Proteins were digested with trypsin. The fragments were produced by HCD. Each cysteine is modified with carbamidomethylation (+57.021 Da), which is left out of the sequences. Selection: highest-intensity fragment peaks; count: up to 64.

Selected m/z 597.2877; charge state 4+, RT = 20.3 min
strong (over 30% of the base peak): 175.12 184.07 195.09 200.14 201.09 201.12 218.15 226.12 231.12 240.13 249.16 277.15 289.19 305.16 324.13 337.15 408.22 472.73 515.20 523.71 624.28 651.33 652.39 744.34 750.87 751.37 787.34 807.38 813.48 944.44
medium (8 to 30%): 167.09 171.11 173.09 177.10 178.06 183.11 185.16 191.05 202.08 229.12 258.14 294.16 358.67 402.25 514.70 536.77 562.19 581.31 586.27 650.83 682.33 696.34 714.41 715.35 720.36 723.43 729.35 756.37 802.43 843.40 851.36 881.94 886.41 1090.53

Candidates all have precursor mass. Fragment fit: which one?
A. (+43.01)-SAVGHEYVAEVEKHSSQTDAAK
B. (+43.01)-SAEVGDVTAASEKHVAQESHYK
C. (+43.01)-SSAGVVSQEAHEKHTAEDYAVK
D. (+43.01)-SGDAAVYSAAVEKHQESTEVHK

The peptide is (+43.01)-SAVGHEYVAEVEKHSSQTDAAK (A).

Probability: 0.99
Annotated peaks: y2 at 218.15; y3 at 289.19; y7 at 720.36; y8 at 807.38; y9 at 944.44; y9^2 at 472.73; y10^2 at 536.77; y12^2 at 650.83; y13^2 at 715.35; y14^2 at 750.87; y16^2 at 881.94; b2 at 202.08; b6 at 624.28; b7 at 787.34; b8 at 886.41; y2-H2O at 200.14; y2-NH3 at 201.12; b2-H2O at 184.07; VGH internal at 294.16; GHE internal at 324.13